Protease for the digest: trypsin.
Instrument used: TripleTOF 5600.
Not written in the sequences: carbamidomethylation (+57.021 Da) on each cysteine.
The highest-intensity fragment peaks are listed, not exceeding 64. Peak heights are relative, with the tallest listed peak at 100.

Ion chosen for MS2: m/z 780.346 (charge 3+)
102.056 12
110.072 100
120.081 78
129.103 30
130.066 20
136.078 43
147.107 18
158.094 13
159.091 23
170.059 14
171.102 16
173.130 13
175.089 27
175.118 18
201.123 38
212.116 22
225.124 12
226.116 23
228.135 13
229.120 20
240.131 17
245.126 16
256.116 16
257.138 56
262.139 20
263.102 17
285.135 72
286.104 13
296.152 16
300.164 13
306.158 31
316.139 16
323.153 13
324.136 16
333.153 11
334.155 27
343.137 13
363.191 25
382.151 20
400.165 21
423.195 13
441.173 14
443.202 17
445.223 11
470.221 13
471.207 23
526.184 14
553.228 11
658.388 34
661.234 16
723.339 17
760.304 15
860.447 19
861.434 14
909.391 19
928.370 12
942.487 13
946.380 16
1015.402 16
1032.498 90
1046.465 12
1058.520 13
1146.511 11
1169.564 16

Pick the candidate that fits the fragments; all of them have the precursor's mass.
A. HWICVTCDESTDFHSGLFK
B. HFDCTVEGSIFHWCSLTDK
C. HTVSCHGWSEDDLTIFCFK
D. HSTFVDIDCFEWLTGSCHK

Answer: B, HFDCTVEGSIFHWCSLTDK.

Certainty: 99%
Annotation: immonium E (102.06), immonium H (110.07), immonium F (120.08), y1-18 (129.10), immonium W (159.09), a2 (257.14), y2 (262.14), b2 (285.14), y3 (363.19), b3-18 (382.15), b3 (400.17), b5 (661.23), y6 (723.34), b6 (760.30), b8-18 (928.37), b8 (946.38), b9-18 (1015.40), y8 (1046.47)